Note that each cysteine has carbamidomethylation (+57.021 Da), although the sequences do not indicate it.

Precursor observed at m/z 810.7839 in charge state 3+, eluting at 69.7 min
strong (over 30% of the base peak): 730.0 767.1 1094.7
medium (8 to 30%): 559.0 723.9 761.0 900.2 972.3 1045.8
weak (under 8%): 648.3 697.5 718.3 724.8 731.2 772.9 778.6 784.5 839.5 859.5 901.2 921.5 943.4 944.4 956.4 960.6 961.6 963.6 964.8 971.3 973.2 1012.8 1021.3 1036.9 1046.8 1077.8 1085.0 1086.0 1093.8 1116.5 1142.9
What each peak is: 559.0 = y11++, 723.9 = y21-H2O+++, 730.0 = y21+++, 839.5 = b8-H2O, 859.5 = y8, 900.2 = y17++, 960.6 = y9, 961.6 = y9 M+1, 972.3 = y19++, 1045.8 = y20++, 1142.9 = b22++
Call: DQPFGSPKITKDGVTVARSVSLK
Match confidence: 0.99
Other possibilities: -
PTMs: none | Molecular formula: C107H180N30O34 | Calculated monoisotopic mass: 2429.3278 Da | Precursor error: +0.8 ppm | Cleavages seen: 8 of 22 | Observed mass: 2429.330 Da

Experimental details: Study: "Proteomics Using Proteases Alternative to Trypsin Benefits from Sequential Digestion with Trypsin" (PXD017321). The sample was prepared from Schizosaccharomyces pombe OY26. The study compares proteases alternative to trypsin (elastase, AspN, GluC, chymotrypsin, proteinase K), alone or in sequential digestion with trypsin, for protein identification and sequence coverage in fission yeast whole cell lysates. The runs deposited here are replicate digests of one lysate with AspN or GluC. Sample details: strain: oy26; material: whole cell lysate; extract: in-gel digest with AspN. The enzyme used for digestion was Asp-N. These are CID spectra acquired on LTQ Orbitrap Elite. The fragment scans are low resolution (about ±0.5 m/z).